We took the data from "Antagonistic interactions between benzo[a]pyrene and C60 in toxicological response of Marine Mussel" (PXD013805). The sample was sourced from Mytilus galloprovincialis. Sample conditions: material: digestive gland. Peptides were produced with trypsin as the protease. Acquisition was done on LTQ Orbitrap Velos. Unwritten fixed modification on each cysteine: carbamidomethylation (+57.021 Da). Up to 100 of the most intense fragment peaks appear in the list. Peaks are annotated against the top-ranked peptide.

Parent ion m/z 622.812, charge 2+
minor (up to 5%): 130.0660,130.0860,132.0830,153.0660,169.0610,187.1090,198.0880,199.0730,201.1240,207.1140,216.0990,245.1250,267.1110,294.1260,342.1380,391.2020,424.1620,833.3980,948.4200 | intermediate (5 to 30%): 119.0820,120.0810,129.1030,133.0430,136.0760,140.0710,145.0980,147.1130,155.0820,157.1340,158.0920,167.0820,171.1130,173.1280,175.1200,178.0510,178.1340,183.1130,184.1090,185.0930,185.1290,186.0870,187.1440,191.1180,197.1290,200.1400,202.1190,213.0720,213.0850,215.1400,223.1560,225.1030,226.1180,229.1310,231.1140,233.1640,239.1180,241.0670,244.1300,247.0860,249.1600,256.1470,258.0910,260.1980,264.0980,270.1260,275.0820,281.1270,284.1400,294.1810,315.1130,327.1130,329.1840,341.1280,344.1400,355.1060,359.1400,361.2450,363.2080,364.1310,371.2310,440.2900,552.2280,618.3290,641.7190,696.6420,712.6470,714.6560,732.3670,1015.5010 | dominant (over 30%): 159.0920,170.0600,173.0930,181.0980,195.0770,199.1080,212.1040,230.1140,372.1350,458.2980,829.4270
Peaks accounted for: {"y1 +K": 147.11, "y2 +I": 260.20, "y3 +T": 361.25, "y4 +P": 458.30, "y5 +C": 618.33, "y6 +N": 732.37, "y7 +P": 829.43, "y8 +W": 1015.50, "b2 +TQ": 230.11, "y1-H2O": 129.10, "y1-NH3": 130.09, "y4-H2O": 440.29, "b2-H2O": 212.10, "b2-NH3": 213.09, "a2": 202.12, "int(CPT-H2O)": 341.13, "int(CPT)": 359.14, "int(PNC)": 372.14, "C(cam) immonium": 133.04, "W immonium": 159.09}
Proposed sequence: TQWPNCPTIK - high
Mods: only the fixed ones | Molecular formula: C55H85N15O16S | Monoisotopic mass: 1243.6019 Da | Share of listed intensity explained: 40% | Bond coverage: 8 of 9 | Protein match: Cathepsin B-like cysteine proteinase (MGAL_10B076451, A0A8B6DHE3) | Residues: 92-101 | Protein's organism: Mytilus galloprovincialis | Order taken from the database: T1-Q2